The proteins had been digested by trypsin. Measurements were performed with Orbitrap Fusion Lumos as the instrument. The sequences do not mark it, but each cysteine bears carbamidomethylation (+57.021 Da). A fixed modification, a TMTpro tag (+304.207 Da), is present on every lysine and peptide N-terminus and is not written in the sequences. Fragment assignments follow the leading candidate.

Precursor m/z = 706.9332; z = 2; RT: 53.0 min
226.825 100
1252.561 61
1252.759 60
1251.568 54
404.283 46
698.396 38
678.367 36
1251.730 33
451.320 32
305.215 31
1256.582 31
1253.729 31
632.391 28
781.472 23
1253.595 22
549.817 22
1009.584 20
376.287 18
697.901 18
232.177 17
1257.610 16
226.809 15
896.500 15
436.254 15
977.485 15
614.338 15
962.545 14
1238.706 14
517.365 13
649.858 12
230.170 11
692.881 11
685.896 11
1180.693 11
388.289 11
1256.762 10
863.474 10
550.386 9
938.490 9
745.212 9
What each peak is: y1 (451.320); y2 (550.386); y5 (781.472); y6 (896.500); y7 (1009.584); b1 (404.283); b2 (517.365); b3 (632.391); b6 (863.474); b7 (962.545); a1 (376.287); tag ion (305.215)
Top hit: VIDGSSVK
Estimated probability: 0.99
Elemental formula: C50[13C]14H111N11[15N]4O19
Mass error: -0.9 ppm
Backbone bonds with an ion: 5 of 7
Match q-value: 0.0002
Residues the ladder does not order: G4-S6